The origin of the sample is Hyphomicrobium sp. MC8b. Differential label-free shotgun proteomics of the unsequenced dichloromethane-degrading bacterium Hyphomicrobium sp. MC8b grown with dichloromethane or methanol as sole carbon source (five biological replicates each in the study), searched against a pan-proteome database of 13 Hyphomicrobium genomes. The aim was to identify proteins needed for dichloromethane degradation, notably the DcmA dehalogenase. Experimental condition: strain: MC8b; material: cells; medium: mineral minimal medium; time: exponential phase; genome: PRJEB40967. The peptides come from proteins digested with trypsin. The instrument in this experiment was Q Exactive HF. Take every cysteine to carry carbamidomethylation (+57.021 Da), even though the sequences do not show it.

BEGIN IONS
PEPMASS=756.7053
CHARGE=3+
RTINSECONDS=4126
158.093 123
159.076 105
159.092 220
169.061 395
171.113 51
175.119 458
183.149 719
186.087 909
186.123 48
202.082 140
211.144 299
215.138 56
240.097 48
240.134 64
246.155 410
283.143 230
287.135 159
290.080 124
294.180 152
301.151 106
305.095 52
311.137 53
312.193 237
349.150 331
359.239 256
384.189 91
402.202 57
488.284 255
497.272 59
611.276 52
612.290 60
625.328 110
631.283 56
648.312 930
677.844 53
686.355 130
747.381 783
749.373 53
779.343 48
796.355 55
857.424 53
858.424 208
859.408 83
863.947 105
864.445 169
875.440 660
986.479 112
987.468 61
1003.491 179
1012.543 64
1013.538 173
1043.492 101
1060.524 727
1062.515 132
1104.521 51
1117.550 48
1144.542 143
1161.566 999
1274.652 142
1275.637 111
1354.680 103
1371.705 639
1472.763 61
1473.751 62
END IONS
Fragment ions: y1 +R 175.119, y2 +A 246.155, y3 +I 359.239, y4 +E 488.284, y5 +C 648.312, y6 +V 747.381, y7 +Q 875.440, y8 +Q 1003.491, y9 +G 1060.524, y10 +T 1161.566, y11 +I 1274.652, y12 +P 1371.705, y12++ 686.355, y13 +T 1472.763, b2 +GQ 186.087, b3 +Y 349.150, b7 796.355, y5-NH3 631.283, y7-H2O 857.424, y8-NH3 986.479, y9-NH3 1043.492, y10-NH3 1144.542, y12-NH3 1354.680, y12-NH3++ 677.844, b2-NH3 169.061, a2 158.093, int(TG) 159.076, int(PI-CO) 183.149, int(SN) 202.082, int(PI) 211.144, int(IT) 215.138, int(YF-CO) 283.143, int(TGQ) 287.135, int(CE) 290.080, int(TPI-H2O) 294.180, int(SNV) 301.151, int(YF) 311.137, int(TPI) 312.193, int(PITGQ) 497.272, int(PITGQQ) 625.328
Rank 1: GQYFSNVTPITGQQVCEIAR, high
Modified residues: only the fixed ones | Chemical formula: C98H154N28O32S | Monoisotopic mass: 2267.1005 Da | Observed mass: 2267.094 Da